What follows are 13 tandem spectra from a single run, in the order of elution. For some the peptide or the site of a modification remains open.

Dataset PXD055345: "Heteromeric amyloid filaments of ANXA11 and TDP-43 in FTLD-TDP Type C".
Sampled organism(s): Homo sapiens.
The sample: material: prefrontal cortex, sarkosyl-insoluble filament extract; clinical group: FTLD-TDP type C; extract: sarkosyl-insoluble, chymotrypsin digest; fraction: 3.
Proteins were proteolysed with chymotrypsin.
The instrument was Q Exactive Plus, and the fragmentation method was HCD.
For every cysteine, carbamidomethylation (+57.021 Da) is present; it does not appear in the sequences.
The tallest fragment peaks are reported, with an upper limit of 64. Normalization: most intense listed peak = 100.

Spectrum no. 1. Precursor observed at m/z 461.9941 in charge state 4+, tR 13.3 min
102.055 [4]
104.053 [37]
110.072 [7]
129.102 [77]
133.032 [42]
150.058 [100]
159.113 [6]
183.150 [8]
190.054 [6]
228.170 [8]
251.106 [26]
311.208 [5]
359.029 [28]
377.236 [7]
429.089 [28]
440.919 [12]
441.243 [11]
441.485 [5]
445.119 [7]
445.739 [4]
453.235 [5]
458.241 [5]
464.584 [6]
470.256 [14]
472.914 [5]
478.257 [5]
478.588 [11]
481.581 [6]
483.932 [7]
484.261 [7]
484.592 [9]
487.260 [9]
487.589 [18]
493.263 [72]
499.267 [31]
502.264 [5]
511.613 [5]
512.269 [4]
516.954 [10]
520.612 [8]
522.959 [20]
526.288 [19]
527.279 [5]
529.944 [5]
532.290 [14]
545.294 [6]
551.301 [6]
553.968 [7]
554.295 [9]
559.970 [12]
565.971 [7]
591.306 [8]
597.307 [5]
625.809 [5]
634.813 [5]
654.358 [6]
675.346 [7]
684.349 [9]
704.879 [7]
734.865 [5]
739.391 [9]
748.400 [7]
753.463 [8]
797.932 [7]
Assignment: KVKGPKDSKDSHTSVTM
How sure: 0.90
Assigned peaks: 150.058 y1; 251.106 y2; 228.170 b2; 753.463 b7; 377.236 b7^2; 654.358 b12^2; 704.879 b13^2; 470.256 b13^3; 748.400 b14^2; 499.267 b14^3; 797.932 b15^2; 532.290 b15^3; 565.971 b16^3; 311.208 b6-17^2; 739.391 b14-18^2; 104.053 imm M; 110.072 imm H

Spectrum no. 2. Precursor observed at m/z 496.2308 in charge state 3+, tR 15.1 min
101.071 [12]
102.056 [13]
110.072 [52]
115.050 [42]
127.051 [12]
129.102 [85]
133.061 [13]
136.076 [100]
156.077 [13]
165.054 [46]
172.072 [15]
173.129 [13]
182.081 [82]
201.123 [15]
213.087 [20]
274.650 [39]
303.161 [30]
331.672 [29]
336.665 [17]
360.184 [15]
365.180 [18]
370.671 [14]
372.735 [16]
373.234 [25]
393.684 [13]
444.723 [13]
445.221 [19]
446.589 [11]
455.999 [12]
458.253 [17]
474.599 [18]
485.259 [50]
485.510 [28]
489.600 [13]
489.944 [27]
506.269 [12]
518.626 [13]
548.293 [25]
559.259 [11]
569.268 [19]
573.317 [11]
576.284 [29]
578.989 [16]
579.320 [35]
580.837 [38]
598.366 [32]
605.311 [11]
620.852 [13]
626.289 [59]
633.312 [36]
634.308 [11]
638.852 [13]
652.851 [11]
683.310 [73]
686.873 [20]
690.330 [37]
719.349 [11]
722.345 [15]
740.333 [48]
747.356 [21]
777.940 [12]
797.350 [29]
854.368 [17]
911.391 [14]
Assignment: GGR[Dimethyl]GGYGGGGGGSRGSY
How sure: 0.80
Other possibilities: other (prob. 0.20)
Assigned peaks: 182.081 y1; 569.268 y5; 626.289 y6; 683.310 y7; 740.333 y8; 370.671 y8^2; 797.350 y9; 854.368 y10; 911.391 y11; 115.050 b2; 576.284 b6; 633.312 b7; 690.330 b8; 747.356 b9; 559.259 b6-17; 336.665 b8-18^2; 365.180 b9-18^2; 393.684 b10-18^2; 548.293 a6; 605.311 a7; 172.072 int. GGG; 136.076 imm Y

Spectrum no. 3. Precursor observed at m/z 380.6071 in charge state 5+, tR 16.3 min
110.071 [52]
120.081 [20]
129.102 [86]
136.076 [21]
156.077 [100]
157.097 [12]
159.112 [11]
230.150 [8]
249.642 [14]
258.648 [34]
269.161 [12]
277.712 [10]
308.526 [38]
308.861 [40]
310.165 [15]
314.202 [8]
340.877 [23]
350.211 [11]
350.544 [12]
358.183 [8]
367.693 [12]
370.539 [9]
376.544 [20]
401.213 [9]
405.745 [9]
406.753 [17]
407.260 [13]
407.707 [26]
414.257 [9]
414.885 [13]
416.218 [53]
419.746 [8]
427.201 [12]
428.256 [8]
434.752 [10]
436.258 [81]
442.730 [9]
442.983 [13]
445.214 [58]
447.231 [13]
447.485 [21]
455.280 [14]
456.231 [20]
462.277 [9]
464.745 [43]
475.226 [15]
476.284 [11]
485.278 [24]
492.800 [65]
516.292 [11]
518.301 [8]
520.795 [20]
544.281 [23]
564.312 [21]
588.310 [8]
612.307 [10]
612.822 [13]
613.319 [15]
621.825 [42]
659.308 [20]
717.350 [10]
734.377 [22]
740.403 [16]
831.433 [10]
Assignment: LGRGSSVDSATKKGNTALH
How sure: 0.99
Assigned peaks: 156.077 y1; 269.161 y2; 612.307 y6; 740.403 y7; 434.752 y8^2; 485.278 y9^2; 520.795 y10^2; 564.312 y11^2; 376.544 y11^3; 621.825 y12^2; 414.885 y12^3; 544.281 b17^3; 612.822 y12-18^2; 613.319 y12-17^2; 358.183 int. GRGS; 401.213 int. KGNT; 110.071 imm H

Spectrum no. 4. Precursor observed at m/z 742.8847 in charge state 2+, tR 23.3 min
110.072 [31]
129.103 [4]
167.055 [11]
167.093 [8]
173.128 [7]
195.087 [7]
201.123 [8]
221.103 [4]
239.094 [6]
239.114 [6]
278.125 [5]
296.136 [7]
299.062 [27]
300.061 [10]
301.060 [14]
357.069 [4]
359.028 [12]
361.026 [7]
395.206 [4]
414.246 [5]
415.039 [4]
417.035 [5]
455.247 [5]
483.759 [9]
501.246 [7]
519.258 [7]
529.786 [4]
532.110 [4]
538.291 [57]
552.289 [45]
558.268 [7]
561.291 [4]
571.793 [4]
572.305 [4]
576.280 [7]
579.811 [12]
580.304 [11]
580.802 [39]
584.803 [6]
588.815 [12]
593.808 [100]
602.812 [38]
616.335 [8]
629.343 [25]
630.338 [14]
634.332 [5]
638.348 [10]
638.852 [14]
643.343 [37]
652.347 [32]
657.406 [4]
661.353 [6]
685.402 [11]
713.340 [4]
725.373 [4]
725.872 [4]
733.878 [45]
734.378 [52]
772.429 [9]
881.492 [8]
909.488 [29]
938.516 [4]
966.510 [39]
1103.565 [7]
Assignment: SAVRTGISHGHTVY
How sure: 0.99
Assigned peaks: 519.258 y4; 576.280 y5; 713.340 y6; 414.246 b4; 685.402 b7; 772.429 b8; 909.488 b9; 455.247 b9^2; 966.510 b10; 483.759 b10^2; 1103.565 b11; 552.289 b11^2; 602.812 b12^2; 652.347 b13^2; 501.246 y4-18; 558.268 y5-18; 593.808 b12-18^2; 643.343 b13-18^2; 657.406 a7; 881.492 a9; 938.516 a10; 733.878 prec-18^2; 734.378 prec-17^2; 167.093 int. HG-28; 173.128 int. IS-28; 195.087 int. HG; 201.123 int. IS; 221.103 int. HT-18; 239.114 int. HT; 278.125 int. GHT-18; 296.136 int. GHT; 395.206 int. GISH; 110.072 imm H

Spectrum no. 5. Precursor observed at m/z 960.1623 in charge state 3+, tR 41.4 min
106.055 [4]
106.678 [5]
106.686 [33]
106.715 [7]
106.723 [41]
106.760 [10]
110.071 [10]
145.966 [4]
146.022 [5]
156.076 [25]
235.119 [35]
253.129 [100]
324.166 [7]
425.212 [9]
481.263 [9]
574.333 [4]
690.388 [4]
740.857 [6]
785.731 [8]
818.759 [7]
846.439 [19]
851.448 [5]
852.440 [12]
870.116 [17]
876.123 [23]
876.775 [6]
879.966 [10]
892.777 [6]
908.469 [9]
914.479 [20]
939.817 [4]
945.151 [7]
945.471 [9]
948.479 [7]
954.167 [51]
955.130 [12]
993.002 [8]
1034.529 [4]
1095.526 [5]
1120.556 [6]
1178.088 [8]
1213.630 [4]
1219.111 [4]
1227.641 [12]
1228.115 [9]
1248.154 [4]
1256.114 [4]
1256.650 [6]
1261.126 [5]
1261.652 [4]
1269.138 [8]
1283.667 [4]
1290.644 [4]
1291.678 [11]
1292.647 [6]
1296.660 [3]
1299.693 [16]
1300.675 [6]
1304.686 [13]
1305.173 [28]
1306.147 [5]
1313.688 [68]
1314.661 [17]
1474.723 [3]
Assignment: KIYRERDSERAPASVPETPTAVTAPH
How sure: 0.90
Assigned peaks: 156.076 y1; 253.129 y2; 324.166 y3; 425.212 y4; 1120.556 y11; 851.448 y17^2; 690.388 b5; 481.263 b7^2; 879.966 b15^2; 993.002 b17^2; 1178.088 b21^2; 1227.641 b22^2; 1313.688 b24^2; 235.119 y2-18; 1034.529 b18-18^2; 1219.111 b22-17^2; 1269.138 b23-18^2; 1304.686 b24-18^2; 1305.173 b24-17^2; 954.167 prec-18^3; 110.071 imm H

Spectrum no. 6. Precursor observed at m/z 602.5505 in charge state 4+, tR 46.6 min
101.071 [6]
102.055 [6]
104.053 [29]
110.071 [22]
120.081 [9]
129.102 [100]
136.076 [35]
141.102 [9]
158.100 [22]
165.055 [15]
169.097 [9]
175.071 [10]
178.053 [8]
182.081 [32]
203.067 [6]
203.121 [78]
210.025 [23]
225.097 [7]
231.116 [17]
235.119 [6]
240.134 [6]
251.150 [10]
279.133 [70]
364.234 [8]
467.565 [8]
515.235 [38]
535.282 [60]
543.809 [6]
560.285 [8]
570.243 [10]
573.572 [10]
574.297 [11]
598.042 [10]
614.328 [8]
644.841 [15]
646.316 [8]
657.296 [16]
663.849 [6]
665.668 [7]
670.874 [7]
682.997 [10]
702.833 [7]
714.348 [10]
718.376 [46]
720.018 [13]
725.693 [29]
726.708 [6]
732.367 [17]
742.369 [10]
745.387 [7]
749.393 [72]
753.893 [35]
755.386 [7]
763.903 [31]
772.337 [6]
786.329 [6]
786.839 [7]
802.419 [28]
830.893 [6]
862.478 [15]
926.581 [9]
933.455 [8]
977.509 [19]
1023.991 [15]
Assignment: MVKSGLEEKSDSHDIPRVSQY via the M+2 peak
How sure: 0.90
Assigned peaks: 182.081 y1; 749.393 y6; 862.478 y7; 977.509 y8; 830.893 y14^2; 1023.991 y18^2; 682.997 y18^3; 725.693 y19^3; 231.116 b2; 745.387 b7; 646.316 b12^2; 515.235 b14^3; 732.367 y6-17; 203.121 a2; 101.071 imm Q; 102.055 imm E; 104.053 imm M; 110.071 imm H; 136.076 imm Y

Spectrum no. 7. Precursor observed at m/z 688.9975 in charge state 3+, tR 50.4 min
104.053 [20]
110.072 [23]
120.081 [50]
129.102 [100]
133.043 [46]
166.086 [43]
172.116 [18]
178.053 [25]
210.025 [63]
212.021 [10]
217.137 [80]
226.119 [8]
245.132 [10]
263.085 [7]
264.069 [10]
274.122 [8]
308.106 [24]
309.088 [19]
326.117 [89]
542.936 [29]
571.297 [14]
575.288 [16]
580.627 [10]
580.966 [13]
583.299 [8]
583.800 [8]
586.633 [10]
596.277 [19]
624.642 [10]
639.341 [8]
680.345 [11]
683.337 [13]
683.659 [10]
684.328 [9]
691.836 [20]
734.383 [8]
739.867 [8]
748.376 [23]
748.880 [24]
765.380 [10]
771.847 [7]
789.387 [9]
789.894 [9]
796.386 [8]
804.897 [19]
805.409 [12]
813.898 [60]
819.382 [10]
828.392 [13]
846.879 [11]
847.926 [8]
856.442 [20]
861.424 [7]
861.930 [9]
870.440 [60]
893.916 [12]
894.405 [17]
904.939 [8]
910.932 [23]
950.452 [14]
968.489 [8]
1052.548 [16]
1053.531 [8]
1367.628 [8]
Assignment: MIKSDARLHKDDTDICF
How sure: 0.90
Assigned peaks: 166.086 y1; 326.117 y2; 846.879 y14^2; 910.932 y15^2; 245.132 b2; 575.288 b5; 813.898 b14^2; 870.440 b15^2; 950.452 b16^2; 308.106 y2-18; 639.341 b11-18^2; 804.897 b14-18^2; 861.930 b15-17^2; 217.137 a2; 274.122 int. IC; 104.053 imm M; 110.072 imm H; 120.081 imm F; 133.043 imm C(cam)

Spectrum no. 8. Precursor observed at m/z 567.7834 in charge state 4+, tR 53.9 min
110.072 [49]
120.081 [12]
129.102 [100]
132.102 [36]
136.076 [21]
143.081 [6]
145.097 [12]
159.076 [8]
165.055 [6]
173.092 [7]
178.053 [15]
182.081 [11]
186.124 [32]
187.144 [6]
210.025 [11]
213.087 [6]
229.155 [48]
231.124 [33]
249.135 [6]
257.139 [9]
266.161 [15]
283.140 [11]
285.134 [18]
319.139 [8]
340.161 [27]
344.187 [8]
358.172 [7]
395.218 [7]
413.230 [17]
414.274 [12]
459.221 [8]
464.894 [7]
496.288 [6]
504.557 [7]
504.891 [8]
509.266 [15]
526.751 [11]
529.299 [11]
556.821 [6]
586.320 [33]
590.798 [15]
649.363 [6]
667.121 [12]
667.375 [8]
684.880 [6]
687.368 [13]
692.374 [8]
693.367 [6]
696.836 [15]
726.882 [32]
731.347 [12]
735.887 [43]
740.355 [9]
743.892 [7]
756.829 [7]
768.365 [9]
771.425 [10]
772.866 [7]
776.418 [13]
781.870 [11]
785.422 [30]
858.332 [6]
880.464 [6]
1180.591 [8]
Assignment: KHFPEAGIHYPDSTTGDGKPL via the M+1 peak
How sure: 0.99
Assigned peaks: 132.102 y1; 229.155 y2; 414.274 y4; 529.299 y5; 586.320 y6; 687.368 y7; 344.187 y7^2; 266.161 b2; 413.230 b3; 880.464 b8; 509.266 b9^2; 1180.591 b10; 590.798 b10^2; 696.836 b12^2; 464.894 b12^3; 740.355 b13^2; 249.135 b2-17; 395.218 b3-18; 731.347 b13-18^2; 781.870 b14-18^2; 358.172 int. GDGK; 110.072 imm H; 120.081 imm F; 136.076 imm Y

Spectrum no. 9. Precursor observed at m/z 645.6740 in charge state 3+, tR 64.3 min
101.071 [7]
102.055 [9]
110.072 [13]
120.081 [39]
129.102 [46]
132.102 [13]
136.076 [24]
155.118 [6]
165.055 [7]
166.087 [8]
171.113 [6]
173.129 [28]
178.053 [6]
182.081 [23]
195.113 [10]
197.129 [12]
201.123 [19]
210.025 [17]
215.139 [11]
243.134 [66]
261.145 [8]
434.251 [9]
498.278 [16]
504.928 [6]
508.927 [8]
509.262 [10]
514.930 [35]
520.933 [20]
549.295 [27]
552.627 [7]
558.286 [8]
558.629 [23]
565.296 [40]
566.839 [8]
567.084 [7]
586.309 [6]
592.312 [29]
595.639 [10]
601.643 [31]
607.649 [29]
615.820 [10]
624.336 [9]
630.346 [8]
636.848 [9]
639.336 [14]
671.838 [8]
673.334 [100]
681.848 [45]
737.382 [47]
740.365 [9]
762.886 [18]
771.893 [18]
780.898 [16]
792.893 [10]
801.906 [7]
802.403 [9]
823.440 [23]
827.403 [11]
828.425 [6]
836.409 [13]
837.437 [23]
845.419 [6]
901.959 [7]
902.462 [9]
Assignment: ARGNVVGGRFDTDKSLEL via the M+1 peak
How sure: 0.99
Assigned peaks: 132.102 y1; 261.145 y2; 498.278 b5; 434.251 b9^2; 565.296 b11^2; 615.820 b12^2; 673.334 b13^2; 737.382 b14^2; 780.898 b15^2; 837.437 b16^2; 901.959 b17^2; 243.134 y2-18; 845.419 y16-17^2; 771.893 b15-18^2; 639.336 prec-18^3; 102.055 imm E; 120.081 imm F; 902.462 b17^2 13C

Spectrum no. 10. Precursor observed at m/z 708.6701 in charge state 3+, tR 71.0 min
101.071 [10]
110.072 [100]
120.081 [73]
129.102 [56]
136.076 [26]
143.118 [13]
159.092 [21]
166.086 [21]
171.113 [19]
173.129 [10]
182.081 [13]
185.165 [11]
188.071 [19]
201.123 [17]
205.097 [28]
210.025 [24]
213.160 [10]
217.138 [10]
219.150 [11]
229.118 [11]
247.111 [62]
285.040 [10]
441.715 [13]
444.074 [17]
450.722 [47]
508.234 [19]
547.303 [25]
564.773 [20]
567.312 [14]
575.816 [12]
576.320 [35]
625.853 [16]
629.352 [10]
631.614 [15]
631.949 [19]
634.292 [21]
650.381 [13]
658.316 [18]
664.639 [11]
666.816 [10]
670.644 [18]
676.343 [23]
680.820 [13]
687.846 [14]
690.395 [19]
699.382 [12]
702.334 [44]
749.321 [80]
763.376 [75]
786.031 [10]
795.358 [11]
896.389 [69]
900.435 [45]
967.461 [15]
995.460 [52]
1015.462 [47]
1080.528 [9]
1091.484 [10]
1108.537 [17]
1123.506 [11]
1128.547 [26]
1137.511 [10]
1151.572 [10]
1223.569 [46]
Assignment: RYAQDDFVLDHSECRVL via the M+1 peak
How sure: 0.99
Assigned peaks: 547.303 y4; 676.343 y5; 763.376 y6; 900.435 y7; 450.722 y7^2; 1015.462 y8; 508.234 y8^2; 1128.547 y9; 564.773 y9^2; 687.846 y11^2; 634.292 b5; 749.321 b6; 896.389 b7; 995.460 b8; 1108.537 b9; 1223.569 b10; 680.820 b11^2; 213.160 y2-18; 441.715 y7-18^2; 967.461 a8; 702.334 prec-18^3; 201.123 int. LD-28; 229.118 int. LD; 101.071 imm Q; 110.072 imm H; 120.081 imm F; 136.076 imm Y

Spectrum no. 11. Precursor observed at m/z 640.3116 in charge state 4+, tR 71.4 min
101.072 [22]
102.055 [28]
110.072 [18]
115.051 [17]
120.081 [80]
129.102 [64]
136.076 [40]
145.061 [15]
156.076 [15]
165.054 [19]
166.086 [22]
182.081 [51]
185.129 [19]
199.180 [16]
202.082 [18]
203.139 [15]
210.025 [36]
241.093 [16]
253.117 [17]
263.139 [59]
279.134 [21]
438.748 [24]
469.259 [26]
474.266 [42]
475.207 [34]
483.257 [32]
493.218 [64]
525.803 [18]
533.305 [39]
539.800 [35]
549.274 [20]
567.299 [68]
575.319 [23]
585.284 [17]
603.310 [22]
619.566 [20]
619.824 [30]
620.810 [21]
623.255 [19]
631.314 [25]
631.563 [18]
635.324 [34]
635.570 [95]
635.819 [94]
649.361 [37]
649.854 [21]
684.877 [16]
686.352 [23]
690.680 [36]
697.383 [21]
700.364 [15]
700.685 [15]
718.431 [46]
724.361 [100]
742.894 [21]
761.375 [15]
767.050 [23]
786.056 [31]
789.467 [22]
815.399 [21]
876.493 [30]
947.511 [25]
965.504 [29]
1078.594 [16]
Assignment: GGSGQTFDREELFGEASAGKASRSL via the M+1 peak
How sure: 0.98
Assigned peaks: 533.305 y5; 718.431 y7; 789.467 y8; 876.493 y9; 438.748 y9^2; 474.266 y10^2; 567.299 y12^2; 697.383 y14^2; 603.310 y17^3; 690.680 y19^3; 724.361 y20^3; 767.050 y21^3; 786.056 y22^3; 115.051 b2; 202.082 b3; 241.093 b4-18; 635.570 prec-18^4; 101.072 imm Q; 102.055 imm E; 120.081 imm F; 635.819 prec-18^4 13C

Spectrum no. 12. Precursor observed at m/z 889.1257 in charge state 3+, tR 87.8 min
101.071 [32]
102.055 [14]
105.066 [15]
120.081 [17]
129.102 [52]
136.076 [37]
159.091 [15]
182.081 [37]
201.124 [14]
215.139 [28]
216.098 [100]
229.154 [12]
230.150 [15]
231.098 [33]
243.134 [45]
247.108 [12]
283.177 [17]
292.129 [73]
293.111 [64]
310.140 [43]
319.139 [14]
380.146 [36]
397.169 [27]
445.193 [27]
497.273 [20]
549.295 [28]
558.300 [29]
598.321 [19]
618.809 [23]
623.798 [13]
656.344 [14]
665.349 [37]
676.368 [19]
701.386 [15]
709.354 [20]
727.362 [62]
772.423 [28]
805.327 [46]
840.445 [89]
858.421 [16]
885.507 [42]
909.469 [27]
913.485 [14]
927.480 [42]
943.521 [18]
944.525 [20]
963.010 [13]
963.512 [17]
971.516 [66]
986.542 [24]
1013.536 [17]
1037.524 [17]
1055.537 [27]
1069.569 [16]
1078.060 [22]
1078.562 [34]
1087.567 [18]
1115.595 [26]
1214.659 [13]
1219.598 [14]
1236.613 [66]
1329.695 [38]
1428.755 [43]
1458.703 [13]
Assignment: LETKTQALTEVDVPGKDVTELSQY via the M+1 peak
How sure: 0.99
Assigned peaks: 182.081 y1; 310.140 y2; 397.169 y3; 1236.613 y11; 618.809 y11^2; 243.134 b2; 701.386 b6; 772.423 b7; 885.507 b8; 986.542 b9; 1115.595 b10; 558.300 b10^2; 1214.659 b11; 1329.695 b12; 665.349 b12^2; 1428.755 b13; 913.485 b17^2; 963.010 b18^2; 1013.536 b19^2; 1078.060 b20^2; 292.129 y2-18; 293.111 y2-17; 380.146 y3-17; 1219.598 y11-17; 1037.524 y19-18^2; 549.295 b10-18^2; 656.344 b12-18^2; 215.139 a2; 201.124 int. VT; 216.098 int. SQ; 230.150 int. TK; 231.098 int. ET; 283.177 int. PGK; 445.193 int. TEVD; 497.273 int. PGKDV; 598.321 int. PGKDVT; 101.071 imm Q; 102.055 imm E; 136.076 imm Y; 963.512 b18^2 13C; 1078.562 b20^2 13C

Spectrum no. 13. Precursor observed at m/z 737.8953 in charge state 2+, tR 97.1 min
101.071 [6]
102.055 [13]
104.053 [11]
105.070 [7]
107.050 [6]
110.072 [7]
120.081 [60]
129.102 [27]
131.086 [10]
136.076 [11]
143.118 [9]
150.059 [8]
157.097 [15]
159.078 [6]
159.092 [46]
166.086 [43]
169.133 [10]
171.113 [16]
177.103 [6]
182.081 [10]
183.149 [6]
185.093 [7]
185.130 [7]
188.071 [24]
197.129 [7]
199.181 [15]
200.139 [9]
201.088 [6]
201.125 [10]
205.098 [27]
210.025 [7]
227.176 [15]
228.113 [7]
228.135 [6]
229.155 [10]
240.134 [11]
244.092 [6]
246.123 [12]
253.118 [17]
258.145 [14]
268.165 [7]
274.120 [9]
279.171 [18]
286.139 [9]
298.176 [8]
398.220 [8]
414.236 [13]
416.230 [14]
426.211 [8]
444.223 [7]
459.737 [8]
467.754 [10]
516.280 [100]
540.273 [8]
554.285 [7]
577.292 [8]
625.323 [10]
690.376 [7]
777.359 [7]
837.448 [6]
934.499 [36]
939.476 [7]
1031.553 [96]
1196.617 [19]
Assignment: AKDVPVAEEVSALF
How sure: 0.80
Other possibilities: other (prob. 0.20)
Assigned peaks: 166.086 y1; 279.171 y2; 200.139 b2; 414.236 b4; 939.476 b9; 1196.617 b12; 554.285 b11-18^2; 102.055 imm E; 120.081 imm F